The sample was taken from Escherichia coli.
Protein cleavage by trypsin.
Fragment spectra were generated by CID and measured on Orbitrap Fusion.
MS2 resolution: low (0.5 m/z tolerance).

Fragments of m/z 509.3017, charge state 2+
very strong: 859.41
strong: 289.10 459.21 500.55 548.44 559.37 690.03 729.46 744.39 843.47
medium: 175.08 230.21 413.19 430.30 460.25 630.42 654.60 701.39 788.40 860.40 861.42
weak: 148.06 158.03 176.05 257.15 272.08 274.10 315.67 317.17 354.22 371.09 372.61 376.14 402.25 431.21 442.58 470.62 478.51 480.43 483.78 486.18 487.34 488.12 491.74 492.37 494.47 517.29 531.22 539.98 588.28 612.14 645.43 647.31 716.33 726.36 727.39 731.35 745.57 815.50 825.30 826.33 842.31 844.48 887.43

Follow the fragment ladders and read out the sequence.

The precursor sits at m/z 509.3017 with charge 2+, so the neutral mass is 1016.589 Da.

Starting from water plus a proton (19.018), the y series reads from the C-terminus:
y1 175.08: +156.06 = R
y2 274.10: +99.02 = V
y4 459.21: +185.11 = a gap, perhaps A + N, or G + Q
y5 588.28: +129.07 = E
y6 701.39: +113.11 = L/I
Taking the last y ion from MH+ leaves 316.21 = S with the terminal +229.16

From the N-terminus, the b series, with one proton (1.007) as its origin:
b1 317.17: +316.16 = S with the terminal +229.16
b2 430.30: +113.13 = L/I
b3 559.37: +129.07 = E
b4 630.42: +71.05 = A
b5 744.39: +113.97 = N
b6 843.47: +99.08 = V
Step from the final b ion to the whole peptide (MH+ - H2O): 156.12 = R

Matched peptide: [TMT6plex]-SLEANVR. Calculated mass: 1016.582 Da. Caveat: nothing in these steps tells L from I.

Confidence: very strong, 99%
Peaks accounted for: {"y1+ +R": 175.08, "y2+ +V": 274.10, "y4+ +AN": 459.21, "y4++": 230.21, "y5+ +E": 588.28, "y6+ +L": 701.39, "b1+ +[TMT6plex]-S": 317.17, "b2+ +L": 430.30, "b3+ +E": 559.37, "b4+ +A": 630.42, "b5+ +N": 744.39, "b6+ +V": 843.47, "y2-NH3+": 257.15, "b5-H2O+": 726.36, "b5-NH3+": 727.39, "a1+": 289.10, "a2+": 402.25, "a6+": 815.50, "precursor-H2O++": 500.55, "y4+ isotope": 460.25, "b5+ isotope": 745.57, "b6+ isotope": 844.48}